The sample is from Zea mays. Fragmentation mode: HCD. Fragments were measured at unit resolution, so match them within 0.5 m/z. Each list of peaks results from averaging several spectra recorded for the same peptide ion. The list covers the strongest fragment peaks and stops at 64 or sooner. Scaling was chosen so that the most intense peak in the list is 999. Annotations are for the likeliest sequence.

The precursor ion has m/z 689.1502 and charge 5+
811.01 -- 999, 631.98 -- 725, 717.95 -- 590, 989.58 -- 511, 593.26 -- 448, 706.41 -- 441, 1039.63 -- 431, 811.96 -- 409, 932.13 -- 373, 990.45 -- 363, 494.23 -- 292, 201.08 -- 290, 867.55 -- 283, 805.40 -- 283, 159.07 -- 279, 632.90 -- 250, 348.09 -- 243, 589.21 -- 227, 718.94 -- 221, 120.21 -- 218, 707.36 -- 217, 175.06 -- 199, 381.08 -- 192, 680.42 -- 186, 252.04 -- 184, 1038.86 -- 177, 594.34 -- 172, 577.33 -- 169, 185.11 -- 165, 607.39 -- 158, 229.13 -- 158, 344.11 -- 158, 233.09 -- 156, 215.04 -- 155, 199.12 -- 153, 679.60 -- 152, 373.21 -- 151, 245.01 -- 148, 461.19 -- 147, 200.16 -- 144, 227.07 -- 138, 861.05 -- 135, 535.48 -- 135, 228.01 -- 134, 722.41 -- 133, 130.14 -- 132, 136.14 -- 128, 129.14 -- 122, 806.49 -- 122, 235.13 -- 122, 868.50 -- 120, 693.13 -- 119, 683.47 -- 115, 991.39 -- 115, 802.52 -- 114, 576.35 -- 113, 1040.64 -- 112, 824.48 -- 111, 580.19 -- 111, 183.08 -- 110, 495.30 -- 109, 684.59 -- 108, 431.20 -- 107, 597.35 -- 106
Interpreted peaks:
* 175.06 = y1 +R
* 373.21 = y3 +PT
* 824.48 = y7
* 631.98 = y11++
* 717.95 = y13++ +GD
* 811.01 = y14++ +W
* 867.55 = y15++ +I
* 932.13 = y16++ +E
* 989.58 = y17++ +D
* 252.04 = b2 +NH
* 381.08 = b3 +E
* 494.23 = b4 +L
* 593.26 = b5 +V
* 706.41 = b6 +L
* 805.40 = b7 +V
* 683.47 = b12++
* 159.07 = Imm-W
* 495.30 = b4 M+1
* 594.34 = b5 M+1
* 707.36 = b6 M+1
* 806.49 = b7 M+1
Best match: NHELVLVQGM[+15.9949]N[+0.9840]LVDEIWGDARPNPPKEPTR - 0.60; else NHELVLVQ[+0.9840]GM[+15.9949]NLVDEIWGDARPNPPKEPTR - 0.40
The peaks do not settle the modification site.